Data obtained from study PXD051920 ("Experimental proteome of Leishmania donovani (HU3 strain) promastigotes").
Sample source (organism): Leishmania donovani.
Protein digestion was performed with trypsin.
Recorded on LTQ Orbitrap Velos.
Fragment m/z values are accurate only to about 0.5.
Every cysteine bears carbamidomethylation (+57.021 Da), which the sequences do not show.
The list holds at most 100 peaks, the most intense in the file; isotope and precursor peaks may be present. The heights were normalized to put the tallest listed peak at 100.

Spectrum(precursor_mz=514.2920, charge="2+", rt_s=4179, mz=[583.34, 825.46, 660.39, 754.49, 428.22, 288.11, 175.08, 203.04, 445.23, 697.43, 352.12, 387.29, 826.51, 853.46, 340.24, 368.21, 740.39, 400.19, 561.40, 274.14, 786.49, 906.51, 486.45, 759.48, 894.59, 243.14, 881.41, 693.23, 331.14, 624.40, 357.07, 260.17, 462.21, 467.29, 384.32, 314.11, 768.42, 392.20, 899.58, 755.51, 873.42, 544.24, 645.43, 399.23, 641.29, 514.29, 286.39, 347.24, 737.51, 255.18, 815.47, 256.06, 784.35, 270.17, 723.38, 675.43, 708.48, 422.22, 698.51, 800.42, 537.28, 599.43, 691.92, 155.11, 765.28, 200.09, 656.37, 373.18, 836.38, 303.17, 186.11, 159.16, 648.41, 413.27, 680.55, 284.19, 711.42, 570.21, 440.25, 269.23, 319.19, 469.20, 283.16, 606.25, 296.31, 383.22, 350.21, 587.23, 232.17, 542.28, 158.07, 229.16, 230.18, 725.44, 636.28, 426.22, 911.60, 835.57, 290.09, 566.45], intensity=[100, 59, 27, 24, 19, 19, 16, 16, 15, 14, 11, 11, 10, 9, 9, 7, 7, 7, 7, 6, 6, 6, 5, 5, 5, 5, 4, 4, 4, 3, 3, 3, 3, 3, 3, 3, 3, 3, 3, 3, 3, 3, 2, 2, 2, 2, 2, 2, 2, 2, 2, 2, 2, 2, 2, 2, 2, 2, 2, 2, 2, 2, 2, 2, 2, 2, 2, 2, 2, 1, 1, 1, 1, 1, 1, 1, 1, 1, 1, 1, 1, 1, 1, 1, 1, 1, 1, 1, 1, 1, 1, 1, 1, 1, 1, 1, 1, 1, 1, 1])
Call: AMAGNPVVIR [0.99]
Molecular formula: C44H78N14O12S
Calculated monoisotopic mass: 1026.5644 Da
Precursor error: +4.9 ppm
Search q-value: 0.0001
Precursor neutral mass: 1026.569 Da
Fragment ions:
m/z 175.08: y1 or a2
m/z 203.04: b2
m/z 274.14: b3
m/z 288.11: y2
m/z 331.14: b4
m/z 387.29: y3
m/z 428.22: b5-NH3
m/z 445.23: b5
m/z 486.45: y4
m/z 583.34: y5
m/z 641.29: b7
m/z 697.43: y6
m/z 698.51: y6+i
m/z 737.51: y7-NH3
m/z 740.39: b8
m/z 754.49: y7
m/z 755.51: y7+i
m/z 825.46: y8
m/z 826.51: y8+i
m/z 853.46: b9